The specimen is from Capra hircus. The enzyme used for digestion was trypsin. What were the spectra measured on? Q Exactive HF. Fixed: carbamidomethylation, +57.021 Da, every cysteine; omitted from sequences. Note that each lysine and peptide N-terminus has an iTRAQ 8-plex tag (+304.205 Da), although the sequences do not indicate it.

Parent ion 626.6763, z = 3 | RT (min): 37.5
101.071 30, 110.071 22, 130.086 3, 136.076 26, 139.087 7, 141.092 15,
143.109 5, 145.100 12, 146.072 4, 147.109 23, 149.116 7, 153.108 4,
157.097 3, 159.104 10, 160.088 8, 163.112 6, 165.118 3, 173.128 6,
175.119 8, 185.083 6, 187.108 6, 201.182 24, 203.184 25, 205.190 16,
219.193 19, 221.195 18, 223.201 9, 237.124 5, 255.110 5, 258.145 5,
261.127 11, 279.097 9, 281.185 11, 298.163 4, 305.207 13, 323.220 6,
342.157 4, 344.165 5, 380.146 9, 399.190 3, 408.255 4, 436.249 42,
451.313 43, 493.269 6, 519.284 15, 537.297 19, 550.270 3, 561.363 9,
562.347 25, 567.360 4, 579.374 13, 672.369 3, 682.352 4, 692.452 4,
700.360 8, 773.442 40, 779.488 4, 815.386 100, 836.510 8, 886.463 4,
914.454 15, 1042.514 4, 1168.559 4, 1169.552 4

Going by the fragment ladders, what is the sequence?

The precursor at m/z 626.6763 with charge 3+ has a neutral mass of 1877.007 Da.

Reading from the C-terminal end, the y series starts at water plus a proton (19.018):
y1 451.313: +432.295 = K(+304.21)
y2 579.374: +128.061 = Q
y3 692.452: +113.078 = L/I
y4 779.488: +87.036 = S
y5 836.510: +57.022 = G
From the final y ion to the whole peptide (MH+): 1041.50 = residues not identified by this step

Here is the b series, read from the N-terminus and starting from a proton (1.007):
b1 436.249: +435.242 = M with the terminal +304.21
b2 537.297: +101.048 = T
b3 700.360: +163.063 = Y
b4 815.386: +115.026 = D
b5 914.454: +99.068 = V
b6 1042.514: +128.060 = Q

Sequence matched: MTYDVQGSLQK (theoretical mass 1877.018 Da). Telling L from I takes more than these masses.

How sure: near certain
Peak labels: b4 at 815.386, y1 at 451.313, b1 at 436.249, imm Q at 101.071, imm Y at 136.076, y2-NH3 at 562.347, b2 at 537.297, b2-H2O at 519.284, b5 at 914.454, y2 at 579.374, int. TYD at 380.146, y2-H2O at 561.363, int. YD at 279.097, b3 at 700.360, y5 at 836.510, int. GSL at 258.145, y3 at 692.452, a1 at 408.255, a5 at 886.463, b8-H2O at 1168.559, y4 at 779.488, b3-H2O at 682.352, b6 at 1042.514, a3 at 672.369